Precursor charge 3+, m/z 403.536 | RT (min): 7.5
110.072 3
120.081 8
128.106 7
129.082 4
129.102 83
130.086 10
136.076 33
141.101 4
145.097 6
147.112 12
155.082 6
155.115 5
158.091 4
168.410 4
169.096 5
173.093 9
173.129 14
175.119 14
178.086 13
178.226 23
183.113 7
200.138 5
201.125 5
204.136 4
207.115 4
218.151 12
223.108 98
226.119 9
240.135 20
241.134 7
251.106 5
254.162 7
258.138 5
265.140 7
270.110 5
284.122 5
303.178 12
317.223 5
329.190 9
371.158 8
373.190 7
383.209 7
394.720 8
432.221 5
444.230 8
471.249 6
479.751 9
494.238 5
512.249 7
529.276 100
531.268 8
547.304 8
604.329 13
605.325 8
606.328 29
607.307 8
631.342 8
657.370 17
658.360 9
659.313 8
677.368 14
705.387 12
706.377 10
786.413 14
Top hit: SYATEKPEGAR
Assignment confidence: firm, 99%
Alternative assignments: none
PTMs: none
Matched intensity: 44%
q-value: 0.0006
Observed mass: 1207.586 Da
Cleavage: one end was not made by the enzyme
Order not fixed by the main ion series: S1-Y2, G9-A10
Annotated peaks: immonium Y 136.076; internal AT-CO 145.097; internal AT-H2O 155.082; y1-NH3 158.091; internal AT 173.093; y1 175.119; a2 223.108; b2 251.106; y5 2+ 265.140; internal PEG 284.122; y3 303.178; y6 2+ 329.190; y4 432.221; y8 2+ 444.230; y9 2+ 479.751; y5-NH3 512.249; y5 529.276; y6 657.370; y7 786.413

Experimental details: Sampled organism(s): Pyropia haitanensis. Proteins were digested with trypsin. Fragmentation by HCD; spectra measured on Orbitrap Fusion Lumos.